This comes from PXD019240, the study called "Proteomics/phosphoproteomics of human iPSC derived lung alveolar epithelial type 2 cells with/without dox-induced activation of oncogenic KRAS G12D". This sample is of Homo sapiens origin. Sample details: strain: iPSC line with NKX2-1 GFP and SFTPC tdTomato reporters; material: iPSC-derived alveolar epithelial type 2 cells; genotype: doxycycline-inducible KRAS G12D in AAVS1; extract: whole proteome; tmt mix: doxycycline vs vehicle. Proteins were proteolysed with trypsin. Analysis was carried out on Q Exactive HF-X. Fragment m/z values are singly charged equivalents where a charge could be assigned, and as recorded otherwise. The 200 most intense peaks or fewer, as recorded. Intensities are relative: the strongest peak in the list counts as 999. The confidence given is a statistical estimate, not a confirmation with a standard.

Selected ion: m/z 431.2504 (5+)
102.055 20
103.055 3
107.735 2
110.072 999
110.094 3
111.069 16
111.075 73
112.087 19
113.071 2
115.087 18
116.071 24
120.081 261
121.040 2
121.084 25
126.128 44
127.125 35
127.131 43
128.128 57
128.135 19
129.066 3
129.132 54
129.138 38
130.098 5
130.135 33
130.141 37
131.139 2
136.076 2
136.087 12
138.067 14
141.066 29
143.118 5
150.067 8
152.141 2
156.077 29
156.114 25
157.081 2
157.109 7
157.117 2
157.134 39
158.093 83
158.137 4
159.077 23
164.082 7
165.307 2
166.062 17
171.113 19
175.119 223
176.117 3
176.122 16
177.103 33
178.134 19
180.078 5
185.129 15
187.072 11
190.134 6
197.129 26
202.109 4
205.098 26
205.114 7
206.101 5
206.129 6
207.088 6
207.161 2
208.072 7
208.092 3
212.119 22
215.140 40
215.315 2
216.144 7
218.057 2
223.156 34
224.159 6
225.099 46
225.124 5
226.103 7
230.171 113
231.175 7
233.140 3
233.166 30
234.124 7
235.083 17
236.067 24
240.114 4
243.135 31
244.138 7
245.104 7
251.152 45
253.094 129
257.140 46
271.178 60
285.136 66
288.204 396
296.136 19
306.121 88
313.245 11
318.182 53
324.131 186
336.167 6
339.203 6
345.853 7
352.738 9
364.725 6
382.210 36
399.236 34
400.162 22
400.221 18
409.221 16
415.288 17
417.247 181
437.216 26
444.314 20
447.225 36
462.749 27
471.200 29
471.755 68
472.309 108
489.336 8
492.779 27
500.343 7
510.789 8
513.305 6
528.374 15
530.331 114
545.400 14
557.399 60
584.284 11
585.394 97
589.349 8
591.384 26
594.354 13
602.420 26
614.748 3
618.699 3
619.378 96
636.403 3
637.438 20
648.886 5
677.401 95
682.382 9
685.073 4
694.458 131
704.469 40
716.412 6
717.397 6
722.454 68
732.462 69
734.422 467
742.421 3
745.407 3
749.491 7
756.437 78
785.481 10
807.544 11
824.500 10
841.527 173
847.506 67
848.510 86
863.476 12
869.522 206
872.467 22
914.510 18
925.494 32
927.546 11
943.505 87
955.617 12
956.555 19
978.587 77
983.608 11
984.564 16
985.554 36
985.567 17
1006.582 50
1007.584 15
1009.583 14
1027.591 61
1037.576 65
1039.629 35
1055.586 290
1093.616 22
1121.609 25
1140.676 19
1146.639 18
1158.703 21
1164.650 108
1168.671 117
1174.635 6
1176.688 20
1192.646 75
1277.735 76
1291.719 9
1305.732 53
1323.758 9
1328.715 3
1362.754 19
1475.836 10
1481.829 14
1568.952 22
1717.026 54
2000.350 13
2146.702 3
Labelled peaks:
ion	m/z
Imm-E	102.055
Imm-H	110.072
Imm-H M+1	111.075
Imm-R-NH3	112.087
Imm-F	120.081
Imm-F M+1	121.084
reporter ion	126.128
reporter ion	127.125
reporter ion	127.131
reporter ion	128.128
reporter ion	128.135
reporter ion	129.132
reporter ion	129.138
reporter ion	130.135
reporter ion	130.141
reporter ion	131.139
internal-LG-CO	143.118
y1-H2O	157.109
a2	157.134
y1-NH3	158.093
a2 M+1	158.137
internal-AD-CO	159.077
internal-LG	171.113
y1	175.119
y1 M+1	176.122
internal-FG-CO	177.103
b2	185.129
internal-AD	187.072
internal-FG	205.098
internal-FG M+1	206.101
internal-IE-CO	215.140
internal-IE-CO M+1	216.144
internal-LH-CO	223.156
internal-LH-CO M+1	224.159
internal-DH-CO	225.099
internal-IE-H2O	225.124
internal-DH-CO M+1	226.103
tag ion	230.171
tag ion M+1	231.175
internal-IE	243.135
internal-IE M+1	244.138
internal-LH	251.152
internal-DH	253.094
internal-HF-CO	257.140
y2-NH3	271.178
internal-HF	285.136
y2	288.204
internal-LGF	318.182
internal-ADH	324.131
y5 2+	339.203
y3-H2O	399.236
internal-DHF	400.162
y3-NH3	400.221
a4	409.221
internal-GK(+229.16)	415.288
y3	417.247
b4	437.216
internal-GFIE	447.225
internal-ADHF	471.200
internal-GGK(+229.16)	472.309
y4-NH3	513.305
internal-GK(+229.16)L	528.374
y4	530.331
b5	584.284
internal-GGK(+229.16)L	585.394
internal-FGGK(+229.16)	619.378
y5	677.401
y6-H2O	716.412
y6-NH3	717.397
y6	734.422
y7	847.506
y8	984.564
y8 M+1	985.567
a8	1027.591
b8-H2O	1037.576
b8	1055.586
a9	1140.676
b9	1168.671
a10	1277.735
b10	1305.732
b12	1475.836
y12	1568.952
Sequence: LADHFGGK(+229.16)LHLGFIEIR [near certain]
Modified residues: a TMT 6/10/11-plex tag on K8
Intensity explained: 68%
Source protein: Putative RNA-binding protein Luc7-like 2 (LUC7L2, Q9Y383)
Observed mass: 2151.216 Da